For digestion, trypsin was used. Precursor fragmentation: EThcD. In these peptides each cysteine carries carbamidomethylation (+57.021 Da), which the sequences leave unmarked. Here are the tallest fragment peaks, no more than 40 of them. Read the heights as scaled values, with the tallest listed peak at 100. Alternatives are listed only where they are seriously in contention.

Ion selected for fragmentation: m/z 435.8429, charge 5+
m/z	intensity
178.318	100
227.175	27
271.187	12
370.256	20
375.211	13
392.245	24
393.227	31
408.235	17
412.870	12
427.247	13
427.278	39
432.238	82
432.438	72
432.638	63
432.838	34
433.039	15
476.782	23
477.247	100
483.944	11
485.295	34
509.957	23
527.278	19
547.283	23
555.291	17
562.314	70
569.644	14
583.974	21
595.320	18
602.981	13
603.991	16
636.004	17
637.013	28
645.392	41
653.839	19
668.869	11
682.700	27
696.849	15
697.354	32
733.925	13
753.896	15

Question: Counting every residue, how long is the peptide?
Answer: Length: 20 residues.

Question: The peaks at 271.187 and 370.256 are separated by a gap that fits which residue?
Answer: Between the peaks lies a gap of 99.069, matching valine (V), for which the residue mass is 99.068.

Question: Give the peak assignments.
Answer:
| m/z | ion |
|---|---|
| 595.320 | y(5) |
| 477.247 | y(8)²⁺ |
| 555.291 | y(10)²⁺ |
| 547.283 | z(10)²⁺ |
| 653.839 | z(12)²⁺ |
| 697.354 | z(13)²⁺ |
| 753.896 | z(14)²⁺ |
| 583.974 | z(16)³⁺ |
| 602.981 | z(17)³⁺ |
| 636.004 | z(18)³⁺ |
| 427.247 | b(8)²⁺ |
| 476.782 | b(9)²⁺ |
| 562.314 | b(11)²⁺ |
| 375.211 | b(11)³⁺ |
| 408.235 | b(12)³⁺ |
| 668.869 | b(13)²⁺ |
| 483.944 | b(14)³⁺ |
| 271.187 | c(2) |
| 370.256 | c(3) |
| 427.278 | c(4) |
| 392.245 | c(7)²⁺ |
| 485.295 | c(9)²⁺ |
| 733.925 | c(14)²⁺ |
| 603.991 | c(17)³⁺ |
| 637.013 | c(18)³⁺ |
| 682.700 | c(19)³⁺ |
| 696.849 | y(13)-NH3²⁺ |
| 393.227 | b(4)-NH3 |
| 432.238 | precursor-H2O⁵⁺ |
| 432.438 | precursor-NH3⁵⁺ |
| 432.638 | precursor-NH3⁵⁺ 13C |
| 432.838 | precursor-NH3⁵⁺ 13C2 |
| 433.039 | precursor-NH3⁵⁺ 13C3 |

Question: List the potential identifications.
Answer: RPVGDKLSVNGVNIMPDVHK
Certainty: good
Next best: none in contention